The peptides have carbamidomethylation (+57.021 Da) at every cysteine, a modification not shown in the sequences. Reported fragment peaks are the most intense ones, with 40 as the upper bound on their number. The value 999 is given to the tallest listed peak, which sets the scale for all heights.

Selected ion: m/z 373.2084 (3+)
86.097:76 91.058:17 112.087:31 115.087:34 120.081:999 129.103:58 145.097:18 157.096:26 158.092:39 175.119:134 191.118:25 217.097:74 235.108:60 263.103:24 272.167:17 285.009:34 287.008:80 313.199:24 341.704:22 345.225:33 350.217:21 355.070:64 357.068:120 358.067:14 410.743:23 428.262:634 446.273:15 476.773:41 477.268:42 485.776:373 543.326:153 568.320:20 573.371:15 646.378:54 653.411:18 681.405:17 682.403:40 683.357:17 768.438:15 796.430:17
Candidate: FDGVRPASLR
Est. probability: 0.99
Share of listed intensity explained: 80%
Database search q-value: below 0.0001
Species: Frankia alni
Residues the ladder does not order: G3-V4, A7-L9
Labelled peaks: 120.081 (Imm-F), 428.262 (y8^2), 485.776 (y9^2), 543.326 (y5), 175.119 (y1), 86.097 (Imm-L/I), 235.108 (a2), 129.103 (internal GV-28), 477.268 (y9-17^2), 476.773 (y9-18^2), 682.403 (y6-17), 158.092 (y1-17), 112.087 (Imm-R-17), 157.096 (internal GV), 313.199 (internal GVR), 263.103 (b2), 341.704 (y6-17^2), 350.217 (y6^2), 272.167 (y5^2), 446.273 (y4)

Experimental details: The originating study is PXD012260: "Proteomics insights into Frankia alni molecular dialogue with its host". The sample was obtained from Frankia alni ACN14a. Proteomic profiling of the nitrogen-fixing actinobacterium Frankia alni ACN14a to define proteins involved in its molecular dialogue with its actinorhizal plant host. Conditions of this sample: strain: ACN14a. For digestion, trypsin was used. Mass spectrometer used: Q Exactive.